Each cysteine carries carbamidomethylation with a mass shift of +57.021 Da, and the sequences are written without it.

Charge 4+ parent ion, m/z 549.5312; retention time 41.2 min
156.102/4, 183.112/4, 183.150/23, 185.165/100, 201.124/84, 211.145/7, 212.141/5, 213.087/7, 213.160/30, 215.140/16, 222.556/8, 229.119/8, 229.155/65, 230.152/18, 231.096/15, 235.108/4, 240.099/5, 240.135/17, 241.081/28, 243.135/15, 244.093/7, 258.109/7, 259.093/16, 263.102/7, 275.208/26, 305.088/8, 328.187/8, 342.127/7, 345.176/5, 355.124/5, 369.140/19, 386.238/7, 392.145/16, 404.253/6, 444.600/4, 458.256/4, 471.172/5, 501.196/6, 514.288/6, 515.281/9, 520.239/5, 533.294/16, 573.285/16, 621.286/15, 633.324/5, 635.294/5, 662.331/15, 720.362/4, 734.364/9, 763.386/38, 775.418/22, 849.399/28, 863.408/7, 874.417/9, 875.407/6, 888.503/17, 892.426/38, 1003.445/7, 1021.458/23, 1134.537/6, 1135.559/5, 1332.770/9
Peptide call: LVDITKDFELEETEEEKK (99%)
Modified residues: none
Precursor error: +2.9 ppm
Explained intensity: 39%
Bond coverage: 10 of 17
Protein match: Histidine kinase/HSP90-like ATPase domain-containing protein (SMACR_04445, A0A8S8ZWW4)
Protein positions: 520-537
Taxon: Sordaria macrospora
Ion assignments:
  185.165 a2
  892.426 y7
  763.386 y6
  213.160 b2
  275.208 y2
  1021.458 y8
  533.294 y4
  392.145 int. DFE
  662.331 y5
  515.281 y4-18
  874.417 y7-18
  328.187 b3
  1003.445 y8-18
  386.238 y3-18
  1134.537 y9
  404.253 y3
  875.407 y7-17
  520.239 int. KDFE
  345.176 int. TKD

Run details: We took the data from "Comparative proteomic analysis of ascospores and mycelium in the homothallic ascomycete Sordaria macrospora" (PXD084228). The sample material stems from Sordaria macrospora. Proteolysis: trypsin. Recorded with HCD fragmentation (instrument: Q Exactive HF).